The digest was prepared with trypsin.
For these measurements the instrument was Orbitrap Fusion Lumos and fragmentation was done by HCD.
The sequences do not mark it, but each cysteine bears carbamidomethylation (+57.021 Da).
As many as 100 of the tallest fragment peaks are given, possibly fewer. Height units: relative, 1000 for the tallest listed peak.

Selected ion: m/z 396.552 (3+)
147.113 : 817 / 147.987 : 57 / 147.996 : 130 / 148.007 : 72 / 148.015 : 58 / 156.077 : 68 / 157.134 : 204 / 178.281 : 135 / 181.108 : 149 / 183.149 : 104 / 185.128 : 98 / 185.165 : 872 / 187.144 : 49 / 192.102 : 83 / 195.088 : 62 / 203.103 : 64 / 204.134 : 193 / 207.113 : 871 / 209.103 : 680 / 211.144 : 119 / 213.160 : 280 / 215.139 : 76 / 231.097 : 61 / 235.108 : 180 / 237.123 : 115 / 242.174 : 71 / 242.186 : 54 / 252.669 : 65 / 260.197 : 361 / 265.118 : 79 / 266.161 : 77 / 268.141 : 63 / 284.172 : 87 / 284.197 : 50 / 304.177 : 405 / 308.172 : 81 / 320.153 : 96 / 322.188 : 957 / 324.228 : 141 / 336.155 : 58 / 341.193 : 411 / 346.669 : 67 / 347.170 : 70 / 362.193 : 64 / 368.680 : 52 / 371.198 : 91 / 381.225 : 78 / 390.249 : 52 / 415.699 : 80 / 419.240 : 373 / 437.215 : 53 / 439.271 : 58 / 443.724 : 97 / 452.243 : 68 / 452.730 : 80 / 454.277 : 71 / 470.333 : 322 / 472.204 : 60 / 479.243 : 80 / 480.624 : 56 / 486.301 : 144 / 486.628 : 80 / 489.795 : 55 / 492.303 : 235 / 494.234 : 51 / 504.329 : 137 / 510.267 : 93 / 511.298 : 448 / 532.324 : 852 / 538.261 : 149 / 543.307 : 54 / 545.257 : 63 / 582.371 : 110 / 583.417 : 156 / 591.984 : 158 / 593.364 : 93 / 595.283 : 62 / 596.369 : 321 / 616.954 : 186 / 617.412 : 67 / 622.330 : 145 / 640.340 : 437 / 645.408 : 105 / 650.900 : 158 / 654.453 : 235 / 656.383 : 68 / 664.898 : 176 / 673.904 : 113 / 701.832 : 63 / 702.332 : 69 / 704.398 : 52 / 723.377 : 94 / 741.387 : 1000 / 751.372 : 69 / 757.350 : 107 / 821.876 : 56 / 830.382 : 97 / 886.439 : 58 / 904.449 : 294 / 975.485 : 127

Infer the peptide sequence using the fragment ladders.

The precursor appears at m/z 396.552 with charge 3+; its neutral mass is 1186.634 Da.

With water plus a proton (19.018) as the starting point, the y ladder from the C-terminus reads:
y1 147.113: +128.095 = K
y2 204.134: +57.021 = G
y3 341.193: +137.059 = H
y4 454.277: +113.084 = L/I
y5 511.298: +57.021 = G
y6 640.340: +129.042 = E
y7 741.387: +101.047 = T
y8 904.449: +163.062 = Y
y9 975.485: +71.036 = A
From: last y ion; to: whole peptide (MH+); difference: 212.16 = a gap that fits L/I + V (order open)

Starting from a proton (1.007), the b series reads from the N-terminus:
b2 213.160: +212.153 = a gap that fits L/I + V (order open)
b3 284.197: +71.037 = A

These steps get as far as <gap 212.153>AYTEGLHGK, leaving the gaps open. L stands for leucine or isoleucine, which have the same mass.

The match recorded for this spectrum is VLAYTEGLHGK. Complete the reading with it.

VL accounts for the 212.153 gap (calc. 212.152).
Total: 1186.635 Da calculated, 1186.634 Da from the precursor.

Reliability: 0.99
Peaks accounted for:
- y1, 147.113
- y2, 204.134
- y3, 341.193
- y4, 454.277
- y5, 511.298
- y6, 640.340
- y7, 741.387
- y7^2, 371.198
- y8, 904.449
- y8^2, 452.730
- y9, 975.485
- b2, 213.160
- b3, 284.197
- y6-H2O, 622.330
- y7-H2O, 723.377
- y7-H2O^2, 362.193
- y8-H2O, 886.439
- y8-H2O^2, 443.724
- y9-H2O^2, 479.243
- a2, 185.165
- internal-GLH, 308.172
- internal-AYT, 336.155
- internal-EGLH, 437.215
Further peaks fit a co-eluting peptide: HAIPIIK [z=2] - b2 209.103, y2 260.197, b3 322.188, b4 419.240, y4 470.333, b5 532.324, y5 583.417, b6 645.408, y6 654.453